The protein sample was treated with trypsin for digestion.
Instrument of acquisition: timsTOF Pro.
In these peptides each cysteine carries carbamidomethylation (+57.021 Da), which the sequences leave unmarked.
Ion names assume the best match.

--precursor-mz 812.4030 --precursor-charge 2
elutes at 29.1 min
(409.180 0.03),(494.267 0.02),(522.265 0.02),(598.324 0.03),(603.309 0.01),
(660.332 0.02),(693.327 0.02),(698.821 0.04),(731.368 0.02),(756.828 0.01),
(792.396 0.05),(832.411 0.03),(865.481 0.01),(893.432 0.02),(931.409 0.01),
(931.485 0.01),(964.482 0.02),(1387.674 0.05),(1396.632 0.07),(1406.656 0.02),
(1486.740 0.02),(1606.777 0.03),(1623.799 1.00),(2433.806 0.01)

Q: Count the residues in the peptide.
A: 17 residues.

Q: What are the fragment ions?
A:
ion	m/z
y6	603.31
y7 +G	660.33
y8 +A	731.37
y9 +T	832.41
y10 +V	931.49
y15	1387.67
y16 +V	1486.74
b4	409.18
b5 +L	522.27
b7 +GN	693.33
b8 +V	792.40
b9 +T	893.43
b10 +A	964.48
b15	1406.66
a5	494.27
prec	1623.80

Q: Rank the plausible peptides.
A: HVGDLGNVTAGGDNVAK (confidence 99%)

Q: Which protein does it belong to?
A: Superoxide dismutase [Cu-Zn] (sod1, A0A8D0A6X6, Sander lucioperca), residues 81 to 97.

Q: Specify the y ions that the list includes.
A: y6, y7, y8, y9, y10, y15 and y16.

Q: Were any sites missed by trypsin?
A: None were missed.

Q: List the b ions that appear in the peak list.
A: b4, b5, b7, b8, b9, b10 and b15.